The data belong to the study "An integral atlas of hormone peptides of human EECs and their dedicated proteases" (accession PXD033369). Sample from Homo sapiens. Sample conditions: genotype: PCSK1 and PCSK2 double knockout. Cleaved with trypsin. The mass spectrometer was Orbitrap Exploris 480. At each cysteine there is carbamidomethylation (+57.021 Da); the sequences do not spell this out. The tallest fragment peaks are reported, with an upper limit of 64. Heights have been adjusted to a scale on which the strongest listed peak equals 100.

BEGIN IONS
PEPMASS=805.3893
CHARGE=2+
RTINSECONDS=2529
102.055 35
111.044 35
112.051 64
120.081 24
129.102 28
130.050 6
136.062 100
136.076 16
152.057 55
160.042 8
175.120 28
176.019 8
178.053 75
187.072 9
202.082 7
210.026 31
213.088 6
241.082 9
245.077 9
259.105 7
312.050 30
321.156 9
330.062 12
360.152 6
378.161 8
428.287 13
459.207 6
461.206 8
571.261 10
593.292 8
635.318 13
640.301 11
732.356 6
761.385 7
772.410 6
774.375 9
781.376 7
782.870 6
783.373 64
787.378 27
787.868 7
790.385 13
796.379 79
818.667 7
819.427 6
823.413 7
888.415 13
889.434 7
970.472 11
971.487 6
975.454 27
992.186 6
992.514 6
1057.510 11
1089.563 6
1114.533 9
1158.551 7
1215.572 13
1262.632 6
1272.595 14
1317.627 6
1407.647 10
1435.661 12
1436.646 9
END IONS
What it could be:
  [Acetyl]-SFTTRSTFSTNYR (0.99)
PTMs: acetylation on the N-terminus | Elemental formula: C70H104N20O24 | Error: +6.7 ppm | Backbone bonds with an ion: 10 of 12 | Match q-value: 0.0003 | Taxon: Homo sapiens | Residues whose order the peaks leave open: F2-T3, T4-R5
Fragment annotation: 796.38: p-H2O++, 102.06: a1, 175.12: y1, 975.45: y8, 787.38: y6, 120.08: Imm-F, 136.08: Imm-Y, 1272.60: b11, 635.32: b5, 1215.57: y10-NH3, 888.42: y7, 1435.66: b12, 970.47: b8, 1057.51: b9, 640.30: y5, 571.26: b10-NH3++, 1114.53: y9-NH3, 321.16: y2-NH3, 461.21: b4-H2O, 378.16: b3, 259.11: b2-H2O, 1158.55: b10, 360.15: b3-H2O, 732.36: y12-NH3++, 130.05: b1